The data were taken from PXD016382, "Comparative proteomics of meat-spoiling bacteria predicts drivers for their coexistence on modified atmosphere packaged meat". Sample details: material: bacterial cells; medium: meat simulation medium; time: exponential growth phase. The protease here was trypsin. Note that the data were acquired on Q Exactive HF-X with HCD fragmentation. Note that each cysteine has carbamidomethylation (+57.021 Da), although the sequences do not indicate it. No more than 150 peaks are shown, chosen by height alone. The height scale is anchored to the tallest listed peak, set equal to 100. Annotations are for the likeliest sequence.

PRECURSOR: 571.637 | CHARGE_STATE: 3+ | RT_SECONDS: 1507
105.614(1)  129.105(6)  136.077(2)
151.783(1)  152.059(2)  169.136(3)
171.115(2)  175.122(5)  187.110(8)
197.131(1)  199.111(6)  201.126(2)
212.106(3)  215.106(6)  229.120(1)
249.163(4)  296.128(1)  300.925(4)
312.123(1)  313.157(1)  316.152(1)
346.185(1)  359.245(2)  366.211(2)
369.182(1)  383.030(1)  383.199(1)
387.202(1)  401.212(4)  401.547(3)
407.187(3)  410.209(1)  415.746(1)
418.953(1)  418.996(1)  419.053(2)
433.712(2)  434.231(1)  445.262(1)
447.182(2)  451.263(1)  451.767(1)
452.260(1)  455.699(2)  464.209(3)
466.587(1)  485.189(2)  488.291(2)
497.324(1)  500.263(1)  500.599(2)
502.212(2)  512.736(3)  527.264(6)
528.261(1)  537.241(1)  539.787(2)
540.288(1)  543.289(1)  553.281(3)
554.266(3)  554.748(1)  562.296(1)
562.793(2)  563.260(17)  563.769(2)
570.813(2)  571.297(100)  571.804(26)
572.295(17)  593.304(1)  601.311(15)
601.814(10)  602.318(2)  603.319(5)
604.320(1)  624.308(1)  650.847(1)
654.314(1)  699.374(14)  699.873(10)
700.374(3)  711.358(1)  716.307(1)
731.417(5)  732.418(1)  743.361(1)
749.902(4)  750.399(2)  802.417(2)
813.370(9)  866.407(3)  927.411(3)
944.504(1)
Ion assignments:
601.311,y10++
699.374,y12++
601.814,y10++ isotope
699.873,y12++ isotope
187.110,a2
215.106,b2
175.122,y1
749.902,y13++
249.163,y4++
700.374,y12++ 2nd isotope
750.399,y13++ isotope
602.318,y10++ 2nd isotope
316.152,b3
650.847,y11++
528.261,PVPHN(-nh3) internal
466.587,y12+++
497.324,y4
Match: DVTPVPHN(-nh3)GCRPPKR
Assignment confidence: very weak, 35%